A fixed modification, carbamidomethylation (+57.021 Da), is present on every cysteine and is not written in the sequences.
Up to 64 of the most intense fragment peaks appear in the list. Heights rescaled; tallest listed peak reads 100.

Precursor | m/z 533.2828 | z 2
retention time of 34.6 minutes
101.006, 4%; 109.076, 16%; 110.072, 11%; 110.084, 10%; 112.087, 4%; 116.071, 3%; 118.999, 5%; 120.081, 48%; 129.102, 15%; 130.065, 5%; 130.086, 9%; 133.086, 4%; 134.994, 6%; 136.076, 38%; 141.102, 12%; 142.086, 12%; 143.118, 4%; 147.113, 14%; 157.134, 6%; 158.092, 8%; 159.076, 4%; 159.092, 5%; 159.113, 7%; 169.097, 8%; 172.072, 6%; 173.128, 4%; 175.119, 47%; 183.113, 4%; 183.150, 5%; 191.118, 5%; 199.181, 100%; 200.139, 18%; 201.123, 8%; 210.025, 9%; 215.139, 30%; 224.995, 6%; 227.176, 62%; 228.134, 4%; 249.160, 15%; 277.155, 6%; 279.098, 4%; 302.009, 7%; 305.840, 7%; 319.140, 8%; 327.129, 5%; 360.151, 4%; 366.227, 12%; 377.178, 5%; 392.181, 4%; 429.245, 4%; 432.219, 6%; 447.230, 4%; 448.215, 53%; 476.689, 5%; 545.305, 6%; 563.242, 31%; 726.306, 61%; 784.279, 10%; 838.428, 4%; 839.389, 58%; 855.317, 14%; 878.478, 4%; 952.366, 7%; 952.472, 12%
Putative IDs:
#1 LLIYDASN(deam)R (confidence 0.98)
Calculated monoisotopic mass: 1064.5502 Da; Mass error: +0.8 ppm; Share of listed intensity explained: 56%; Backbone bonds with an ion: 7 of 8; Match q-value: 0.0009; Measured neutral mass: 1064.551 Da; Stretches of unproven order: S7-N8
Peak assignments:
101.006, 4% [unknown]; 109.076, 16% [unknown]; 110.072, 11% [unknown]; 110.084, 10% [unknown]; 112.087, 4% [immonium R-NH3]; 116.071, 3% [unknown]; 118.999, 5% [unknown]; 120.081, 48% [unknown]; 129.102, 15% [unknown]; 130.065, 5% [unknown]; 130.086, 9% [unknown]; 133.086, 4% [unknown]; 134.994, 6% [unknown]; 136.076, 38% [immonium Y]; 141.102, 12% [unknown]; 142.086, 12% [unknown]; 143.118, 4% [unknown]; 147.113, 14% [unknown]; 157.134, 6% [unknown]; 158.092, 8% [y1-NH3]; 159.076, 4% [internal AS]; 159.092, 5% [unknown]; 159.113, 7% [unknown]; 169.097, 8% [unknown]; 172.072, 6% [unknown]; 173.128, 4% [unknown]; 175.119, 47% [y1]; 183.113, 4% [unknown]; 183.150, 5% [unknown]; 191.118, 5% [unknown]; 199.181, 100% [a2]; 200.139, 18% [unknown]; 201.123, 8% [unknown]; 210.025, 9% [unknown]; 215.139, 30% [unknown]; 224.995, 6% [unknown]; 227.176, 62% [b2]; 228.134, 4% [unknown]; 249.160, 15% [internal IY-CO]; 277.155, 6% [internal IY]; 279.098, 4% [internal YD]; 302.009, 7% [unknown]; 305.840, 7% [unknown]; 319.140, 8% [unknown]; 327.129, 5% [unknown]; 360.151, 4% [y3-NH3]; 366.227, 12% [unknown]; 377.178, 5% [y3]; 392.181, 4% [internal IYD]; 429.245, 4% [unknown]; 432.219, 6% [unknown]; 447.230, 4% [unknown]; 448.215, 53% [y4]; 476.689, 5% [unknown]; 545.305, 6% [unknown]; 563.242, 31% [y5]; 726.306, 61% [y6]; 784.279, 10% [unknown]; 838.428, 4% [unknown]; 839.389, 58% [y7]; 855.317, 14% [unknown]; 878.478, 4% [unknown]; 952.366, 7% [unknown]; 952.472, 12% [y8]

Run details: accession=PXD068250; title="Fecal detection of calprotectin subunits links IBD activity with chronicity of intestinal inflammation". This sample is of Homo sapiens origin. The study examines the configurations (dimers versus heterotetramer) and functions of the calprotectin subunits S100A8 and S100A9 in inflammatory bowel disease. Stool from patients with active IBD was used for co-immunoprecipitation with S100A8 or S100A9 antibodies to define their protein interaction partners, and size-exclusion fractions of stool and recombinant proteins were analysed by LC-MS/MS. Protein cleavage by trypsin. Instrument: Orbitrap Eclipse; fragmentation: HCD.